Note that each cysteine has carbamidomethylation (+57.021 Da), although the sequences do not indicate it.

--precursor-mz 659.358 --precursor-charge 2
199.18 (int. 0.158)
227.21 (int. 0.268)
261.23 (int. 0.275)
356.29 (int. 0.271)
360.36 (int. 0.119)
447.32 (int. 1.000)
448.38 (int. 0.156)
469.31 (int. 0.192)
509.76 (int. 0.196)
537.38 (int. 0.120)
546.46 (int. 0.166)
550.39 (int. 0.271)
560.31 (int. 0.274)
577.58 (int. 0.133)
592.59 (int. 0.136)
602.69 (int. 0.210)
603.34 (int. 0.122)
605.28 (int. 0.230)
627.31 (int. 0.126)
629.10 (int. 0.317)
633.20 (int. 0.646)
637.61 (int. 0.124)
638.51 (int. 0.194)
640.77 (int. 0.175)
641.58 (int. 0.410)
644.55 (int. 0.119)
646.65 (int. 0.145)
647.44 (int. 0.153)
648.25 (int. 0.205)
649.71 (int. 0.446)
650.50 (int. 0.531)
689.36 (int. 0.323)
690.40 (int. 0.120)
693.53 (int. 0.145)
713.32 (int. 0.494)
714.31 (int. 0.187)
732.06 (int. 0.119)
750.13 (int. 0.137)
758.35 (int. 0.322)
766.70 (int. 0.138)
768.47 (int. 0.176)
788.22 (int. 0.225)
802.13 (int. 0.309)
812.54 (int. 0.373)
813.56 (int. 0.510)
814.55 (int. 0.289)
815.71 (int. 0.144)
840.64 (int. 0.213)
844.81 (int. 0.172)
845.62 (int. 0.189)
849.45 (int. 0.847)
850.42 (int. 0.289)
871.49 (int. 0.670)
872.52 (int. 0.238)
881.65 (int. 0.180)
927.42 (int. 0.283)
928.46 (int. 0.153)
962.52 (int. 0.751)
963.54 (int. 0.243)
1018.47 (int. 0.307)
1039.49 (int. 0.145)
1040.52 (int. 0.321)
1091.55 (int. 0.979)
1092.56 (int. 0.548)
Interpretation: ILELCEISVNK
How sure: 99%
PTMs: only the fixed ones
Molecular formula: C57H100N14O19S
Theoretical neutral mass: 1316.7010 Da
Intensity explained: 48%
Bonds covered: 8 of 10
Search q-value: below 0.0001
Measured neutral mass: 1316.701 Da
What each peak is:
ion	m/z
a2	199.18
b2	227.21
y2	261.23
b3	356.29
y3	360.36
y4	447.32
y4 isotope	448.38
b4	469.31
y9++	546.46
y5	560.31
precursor-H2O++	650.50
y6	689.36
y6 isotope	690.40
b6	758.35
y7	849.45
y7 isotope	850.42
b7	871.49
b7 isotope	872.52
y8	962.52
y8 isotope	963.54
b9-H2O	1039.49
y9	1091.55
y9 isotope	1092.56

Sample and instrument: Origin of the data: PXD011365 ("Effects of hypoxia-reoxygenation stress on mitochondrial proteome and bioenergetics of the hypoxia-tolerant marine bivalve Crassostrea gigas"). In terms of species, the sample is from Magallana gigas. Cleaved with trypsin. Expect fragment mass errors of up to 0.5 m/z.